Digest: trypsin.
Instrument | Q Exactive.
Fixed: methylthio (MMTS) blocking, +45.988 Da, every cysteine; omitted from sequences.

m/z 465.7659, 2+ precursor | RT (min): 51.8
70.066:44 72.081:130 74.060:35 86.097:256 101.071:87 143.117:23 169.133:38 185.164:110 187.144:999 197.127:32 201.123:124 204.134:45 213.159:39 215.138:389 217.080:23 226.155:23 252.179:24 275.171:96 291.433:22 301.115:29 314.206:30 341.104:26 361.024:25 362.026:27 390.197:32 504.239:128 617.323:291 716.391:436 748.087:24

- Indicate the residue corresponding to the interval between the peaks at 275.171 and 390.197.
  A difference of 115.026 is observed; it matches aspartate (D), residue mass 115.027.

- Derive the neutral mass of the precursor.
  That works out to 929.517 Da: (m/z − 1.00728) × 2.

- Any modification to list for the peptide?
  No modifications to list.

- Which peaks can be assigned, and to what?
  - y2 +GK, 204.13
- y3 +A, 275.17
- y4 +D, 390.20
- y5 +N, 504.24
- y6 +I, 617.32
- y7 +V, 716.39
- b2 +TL, 215.14
- b3 +V, 314.21
- b2-H2O, 197.13
- a1, 74.06
- a2, 187.14
- LV-CO internal, 185.16
- LV internal, 213.16
- NDA internal, 301.12
- V immonium, 72.08
- L/I immonium, 86.10

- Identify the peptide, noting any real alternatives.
  TLVINDAGK [0.99]

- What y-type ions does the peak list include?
  y2, y3, y4, y5, y6 and y7.